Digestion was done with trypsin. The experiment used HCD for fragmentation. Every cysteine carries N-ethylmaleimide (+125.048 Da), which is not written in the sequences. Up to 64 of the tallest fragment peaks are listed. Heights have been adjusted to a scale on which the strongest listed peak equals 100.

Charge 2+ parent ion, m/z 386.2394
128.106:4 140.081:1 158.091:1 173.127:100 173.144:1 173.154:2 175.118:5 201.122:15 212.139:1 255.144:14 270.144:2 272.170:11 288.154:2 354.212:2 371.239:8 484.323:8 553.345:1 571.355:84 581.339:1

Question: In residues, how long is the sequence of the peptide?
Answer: Peptide length = 7 residues.

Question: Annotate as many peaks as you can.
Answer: y1 at 175.12, y2 at 272.17, y3 at 371.24, y4 at 484.32, y5 at 571.36, b2 at 201.12, b3 at 288.15, y1-17 at 158.09, y2-17 at 255.14, y3-17 at 354.21, y5-18 at 553.35, b3-18 at 270.14, a2 at 173.13

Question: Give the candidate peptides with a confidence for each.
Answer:
  SISLVPR (99%)

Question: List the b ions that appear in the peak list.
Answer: b2 and b3.